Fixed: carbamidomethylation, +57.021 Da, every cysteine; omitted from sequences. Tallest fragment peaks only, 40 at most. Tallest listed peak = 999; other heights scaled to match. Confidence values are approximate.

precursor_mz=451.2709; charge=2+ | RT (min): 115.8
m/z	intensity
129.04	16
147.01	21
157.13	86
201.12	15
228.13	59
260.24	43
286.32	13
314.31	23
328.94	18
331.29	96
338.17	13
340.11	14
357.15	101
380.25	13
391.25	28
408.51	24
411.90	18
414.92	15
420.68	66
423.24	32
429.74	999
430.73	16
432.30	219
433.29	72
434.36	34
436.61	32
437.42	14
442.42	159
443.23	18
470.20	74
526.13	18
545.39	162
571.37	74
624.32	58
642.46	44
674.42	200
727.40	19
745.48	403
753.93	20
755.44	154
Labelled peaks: 147.01 = y1 | 260.24 = y2 | 331.29 = y3 | 432.30 = y4 | 545.39 = y5 | 674.42 = y6 | 745.48 = y7 | 157.13 = b1 | 228.13 = b2 | 357.15 = b3 | 470.20 = b4 | 571.37 = b5 | 642.46 = b6 | 755.44 = b7 | 314.31 = y3-NH3 | 624.32 = b6-H2O | 442.42 = prec-H2O²⁺ | 433.29 = y4 iso1
Peptide call: [Carbamyl]-LAELTALK
Conf.: 85%
Alternatives: anything else (confidence 15%)
Elemental formula: C40H72N10O13
Monoisotopic mass: 900.5280 Da
Error: -0.9 ppm
Source protein: 5-methyltetrahydropteroyltriglutamate--homocysteine methyltransferase (metE, P80877)
Order not fixed by the main ion series: none

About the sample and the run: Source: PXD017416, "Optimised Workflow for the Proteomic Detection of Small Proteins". The material is from Bacillus subtilis subsp. subtilis str. 168. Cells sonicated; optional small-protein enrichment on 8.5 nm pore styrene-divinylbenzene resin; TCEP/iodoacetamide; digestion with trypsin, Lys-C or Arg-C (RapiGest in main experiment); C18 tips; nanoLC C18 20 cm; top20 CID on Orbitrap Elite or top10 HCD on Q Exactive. Protease used: trypsin. Fragmentation = CID. MS2 resolution: low (0.5 m/z tolerance).